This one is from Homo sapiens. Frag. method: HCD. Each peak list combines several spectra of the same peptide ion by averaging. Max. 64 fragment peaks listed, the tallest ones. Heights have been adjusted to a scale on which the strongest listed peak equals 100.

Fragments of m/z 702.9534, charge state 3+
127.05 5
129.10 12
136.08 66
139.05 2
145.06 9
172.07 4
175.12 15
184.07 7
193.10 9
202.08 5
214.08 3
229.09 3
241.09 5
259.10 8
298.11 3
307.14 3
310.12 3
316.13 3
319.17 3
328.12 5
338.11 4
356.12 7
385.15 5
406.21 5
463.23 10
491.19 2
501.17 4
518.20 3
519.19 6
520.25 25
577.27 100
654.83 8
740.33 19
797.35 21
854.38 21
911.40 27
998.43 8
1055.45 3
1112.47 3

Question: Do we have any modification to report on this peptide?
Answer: Nope.

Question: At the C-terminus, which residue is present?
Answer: That is arginine (R).

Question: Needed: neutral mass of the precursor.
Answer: The expression (m/z − 1.00728) × 3 evaluates to 2105.838 Da.

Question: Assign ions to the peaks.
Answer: y1 +R 175.12, y3 +GS 319.17, y4 +S 406.21, y5 +G 463.23, y6 +G 520.25, y7 +G 577.27, y8 +Y 740.33, y9 +G 797.35, y10 +G 854.38, y11 +G 911.40, y12 +S 998.43, y13 +G 1055.45, y14 +G 1112.47, b2 +GS 145.06, b3 +G 202.08, b4 +G 259.10, b2-18 127.05, b3-18 184.07, b4-18 241.09, b5-17 356.12, b6-18 518.20, b6-17 519.19, GN internal 172.07, GGN internal 229.09, SGGN internal 316.13, imm Y 136.08

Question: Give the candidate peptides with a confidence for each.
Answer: GSGGNYGGGSGSGGGSGGGYGGGSGSR
Confidence in the match: very high, 99%

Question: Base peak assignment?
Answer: The signal at m/z 577.27 corresponds to y7, namely the last 7 residues (GGGSGSR), charge 1+.

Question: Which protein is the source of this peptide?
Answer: Keratin, type I cytoskeletal 9 (KRT9, P35527), residues 553 to 579.

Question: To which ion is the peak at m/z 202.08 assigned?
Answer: That's b3 at m/z 202.08, in other words the first 3 residues (GSG), charge 1+.

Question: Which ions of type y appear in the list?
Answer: y1, y3, y4, y5, y6, y7, y8, y9, y10, y11, y12, y13 and y14.